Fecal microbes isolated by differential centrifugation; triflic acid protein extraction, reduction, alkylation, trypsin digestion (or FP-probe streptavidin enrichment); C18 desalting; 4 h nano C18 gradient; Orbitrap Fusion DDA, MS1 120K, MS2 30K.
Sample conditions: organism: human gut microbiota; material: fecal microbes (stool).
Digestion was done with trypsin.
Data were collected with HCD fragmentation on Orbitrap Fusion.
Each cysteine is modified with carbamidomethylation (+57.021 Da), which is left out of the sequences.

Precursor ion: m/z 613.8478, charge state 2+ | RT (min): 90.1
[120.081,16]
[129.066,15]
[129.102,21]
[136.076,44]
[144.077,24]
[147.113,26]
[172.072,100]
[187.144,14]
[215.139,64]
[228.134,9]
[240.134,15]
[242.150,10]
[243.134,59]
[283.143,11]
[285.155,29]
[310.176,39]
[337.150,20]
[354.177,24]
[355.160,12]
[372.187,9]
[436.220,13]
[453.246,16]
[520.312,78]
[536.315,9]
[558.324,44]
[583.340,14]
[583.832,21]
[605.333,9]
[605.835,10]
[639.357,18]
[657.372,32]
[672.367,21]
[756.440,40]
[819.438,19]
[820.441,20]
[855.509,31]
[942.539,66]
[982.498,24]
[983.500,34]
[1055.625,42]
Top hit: (carb)-QLSVVHPIYK
Probability: 0.90
Elemental formula: C57H91N15O15; Precursor error: -0.7 ppm; Share of listed intensity explained: 58%; Stretches of unproven order: P7-I8
Peak identities: 147.113 y1, 310.176 y2, 520.312 y4, 657.372 y5, 756.440 y6, 855.509 y7, 942.539 y8, 1055.625 y9, 172.072 b1, 285.155 b2, 372.187 b3, 129.102 y1-H2O, 354.177 b3-H2O, 355.160 b3-NH3, 453.246 b4-H2O, 144.077 a1, 605.333 precursor-NH3++, 136.076 immonium Y, 605.835 precursor-NH3++ iso1